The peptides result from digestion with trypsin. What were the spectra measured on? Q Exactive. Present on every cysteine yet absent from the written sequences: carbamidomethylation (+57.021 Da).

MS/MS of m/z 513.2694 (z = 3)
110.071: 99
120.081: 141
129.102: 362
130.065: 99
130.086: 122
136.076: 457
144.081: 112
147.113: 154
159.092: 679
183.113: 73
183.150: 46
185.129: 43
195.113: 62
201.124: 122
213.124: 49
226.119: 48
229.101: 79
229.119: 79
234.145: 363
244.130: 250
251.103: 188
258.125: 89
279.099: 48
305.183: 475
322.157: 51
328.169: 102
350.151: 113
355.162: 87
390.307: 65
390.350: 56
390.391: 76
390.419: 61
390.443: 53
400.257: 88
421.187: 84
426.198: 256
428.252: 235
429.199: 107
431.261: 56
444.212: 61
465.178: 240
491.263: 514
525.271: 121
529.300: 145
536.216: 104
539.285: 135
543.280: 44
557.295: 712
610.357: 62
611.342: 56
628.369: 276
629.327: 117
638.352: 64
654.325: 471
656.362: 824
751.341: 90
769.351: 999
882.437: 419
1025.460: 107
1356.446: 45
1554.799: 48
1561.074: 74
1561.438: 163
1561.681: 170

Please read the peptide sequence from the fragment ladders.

The uncharged mass of the precursor at m/z 513.2694 (3+) is 1536.786 Da.

y series, read from the C-terminus, beginning at water plus a proton (19.018):
y1 147.113: +128.095 = K
y2 234.145: +87.032 = S
y3 305.183: +71.038 = A
y4 491.263: +186.080 = W
y5 654.325: +163.062 = Y
y6 769.351: +115.026 = D
y7 882.437: +113.086 = L/I
End of the y ladder to MH+: 655.36 = a gap of unknown composition

Start at 1.007 (a proton) and follow the b series from the N-terminus:
b2 244.130: +243.123 = maybe D + K, or R + S; order not shown
b4 428.252: +184.122 = maybe A + L/I; order not shown
b5 557.295: +129.043 = E
b6 656.362: +99.067 = V

That gives [243.123 Da][184.122 Da]EVLDYWASK; these steps do not settle the rest. L = Leu or Ile.

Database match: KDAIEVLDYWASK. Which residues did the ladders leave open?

243.123: KD, 243.122 by calculation
184.122: AI, 184.121 by calculation
Whole peptide: calculated 1536.782 Da, measured 1536.786.

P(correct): 99%
Marked peaks:
y1-H2O 129.102
y1-NH3 130.086
imm Y 136.076
y1 147.113
imm W 159.092
internal AI 185.129
internal EV-CO 201.124
b2-H2O 226.119
internal EV 229.119
y2 234.145
b2 244.130
internal DY-CO 251.103
internal WA 258.125
internal DY 279.099
y3 305.183
internal YW-CO 322.157
internal YW 350.151
a4 400.257
internal YWA 421.187
b4 428.252
internal DAIE 429.199
internal DYW 465.178
y4 491.263
a5 529.300
internal DYWA 536.216
b5-H2O 539.285
b5 557.295
a6 628.369
b6-H2O 638.352
y5 654.325
b6 656.362
y6-H2O 751.341
y6 769.351
y7 882.437